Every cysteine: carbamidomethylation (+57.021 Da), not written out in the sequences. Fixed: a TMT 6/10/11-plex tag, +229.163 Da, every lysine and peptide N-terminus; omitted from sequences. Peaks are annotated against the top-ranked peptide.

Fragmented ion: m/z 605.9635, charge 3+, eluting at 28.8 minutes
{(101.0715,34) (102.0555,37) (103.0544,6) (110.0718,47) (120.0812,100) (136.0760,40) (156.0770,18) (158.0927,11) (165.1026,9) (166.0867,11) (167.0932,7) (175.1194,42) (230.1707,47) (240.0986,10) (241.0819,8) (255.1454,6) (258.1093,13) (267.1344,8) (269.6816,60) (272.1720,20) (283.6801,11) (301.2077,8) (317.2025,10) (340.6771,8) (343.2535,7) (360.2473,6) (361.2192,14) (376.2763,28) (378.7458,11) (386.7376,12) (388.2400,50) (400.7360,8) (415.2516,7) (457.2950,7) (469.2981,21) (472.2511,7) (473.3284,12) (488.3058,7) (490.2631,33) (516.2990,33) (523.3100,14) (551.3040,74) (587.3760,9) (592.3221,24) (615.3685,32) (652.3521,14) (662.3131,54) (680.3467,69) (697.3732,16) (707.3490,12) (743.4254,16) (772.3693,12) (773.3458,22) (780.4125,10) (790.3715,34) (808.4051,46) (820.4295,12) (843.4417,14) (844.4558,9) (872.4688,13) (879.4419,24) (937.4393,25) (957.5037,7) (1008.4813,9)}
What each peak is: 175.1194 y1 +R | 361.2192 y3 +SV | 490.2631 y4 +E | 662.3131 y6 +GD | 790.3715 y7 +Q | 937.4393 y8 +F | 1008.4813 y9 +A | 317.2025 b1 +S | 388.2400 b2 +A | 551.3040 b3 +Y | 680.3467 b4 +E | 808.4051 b5 +Q | 879.4419 b6 +A | 158.0927 y1-17 | 472.2511 y4-18 | 773.3458 y7-17 | 360.2473 a2 | 523.3100 a3 | 652.3521 a4 | 780.4125 a5 | 240.0986 int(EQ-18) | 258.1093 int(EQ) | 101.0715 imm(Q) | 102.0555 imm(E) | 120.0812 imm(F) | 136.0760 imm(Y) | 230.1707 tag ion
Proposed peptide: SAYEQAFQGDESVR, confident
Formula: C75[13C]4H119N20[15N]O28; Precursor mass error: +2.7 ppm; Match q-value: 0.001; From protein: Prolow-density lipoprotein receptor-related protein 1 (LRP1, Q07954); Neutral mass: 1814.869 Da

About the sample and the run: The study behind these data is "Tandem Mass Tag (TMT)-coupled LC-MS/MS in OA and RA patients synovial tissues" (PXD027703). The sample under study is from Homo sapiens. Experimental condition: run type: fraction series; material: synovial tissue; mixed groups: rheumatoid arthritis pools and osteoarthritis pools; extract: high pH reversed-phase peptide fraction. Proteins were digested with trypsin. Spectra from Q Exactive, fragmentation method HCD.